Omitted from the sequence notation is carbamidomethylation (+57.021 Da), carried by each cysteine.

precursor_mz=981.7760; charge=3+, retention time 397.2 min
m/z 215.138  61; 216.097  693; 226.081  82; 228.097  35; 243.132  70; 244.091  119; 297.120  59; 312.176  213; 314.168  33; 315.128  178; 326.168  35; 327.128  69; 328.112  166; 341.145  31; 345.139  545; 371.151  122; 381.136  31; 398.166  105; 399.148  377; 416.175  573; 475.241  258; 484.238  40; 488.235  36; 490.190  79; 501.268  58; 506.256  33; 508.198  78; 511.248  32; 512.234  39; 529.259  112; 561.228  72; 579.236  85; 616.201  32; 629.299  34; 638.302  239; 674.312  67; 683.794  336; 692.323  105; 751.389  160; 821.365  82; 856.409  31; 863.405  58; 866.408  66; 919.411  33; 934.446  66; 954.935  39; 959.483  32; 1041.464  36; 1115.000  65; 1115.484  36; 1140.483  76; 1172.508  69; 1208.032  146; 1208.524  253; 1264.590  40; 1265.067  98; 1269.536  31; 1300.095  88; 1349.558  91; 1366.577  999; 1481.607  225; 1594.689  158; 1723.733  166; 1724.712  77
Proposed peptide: TNEAIADFSSALELDPENCDIYYHR
Confidence: 99%
Mods: only the fixed ones
Molecular formula: C127H187N33O46S
Bonds covered: 18 of 24
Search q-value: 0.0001
Source protein: Uncharacterized protein (TRIADDRAFT_24576, B3RTK8)
Measured neutral mass: 2942.306 Da
Stretches of unproven order: T1-N2, S9-L12, N18-C19, H24-R25
Labelled peaks: 215.138: LE-28 internal | 216.097: b_2 | 226.081: NE-18 internal | 243.132: LE internal | 244.091: NE internal | 297.120: NEA-18 internal | 312.176: y_2 | 314.168: EAI internal | 315.128: NEA internal | 326.168: LDP internal | 327.128: b_3-18 | 328.112: b_3-17 | 341.145: PEN internal | 345.139: b_3 | 398.166: b_4-18 | 399.148: b_4-17 | 416.175: b_4 | 475.241: y_3 | 501.268: a_5 | 511.248: b_5-18 | 512.234: b_5-17 | 529.259: b_5 | 616.201: PENCD internal | 638.302: y_4 | 683.794: y_10^2+ | 751.389: y_5 | 866.408: y_6 | 1041.464: y_17^2+ | 1115.000: y_18^2+ | 1140.483: y_8 | 1172.508: y_19^2+ | 1208.032: y_20^2+ | 1208.524: y_20^2+ iso1 | 1269.536: y_9 | 1300.095: y_22^2+ | 1349.558: y_10-17 | 1366.577: y_10 | 1481.607: y_11 | 1594.689: y_12 | 1723.733: y_13

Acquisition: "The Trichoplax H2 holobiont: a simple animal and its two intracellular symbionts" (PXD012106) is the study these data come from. Sample origin: Trichoplax sp. H2. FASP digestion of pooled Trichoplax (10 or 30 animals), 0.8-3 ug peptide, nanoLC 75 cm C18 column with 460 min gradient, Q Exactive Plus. Experimental condition: material: whole animals. The peptides result from digestion with trypsin. For these spectra the fragmentation method was HCD.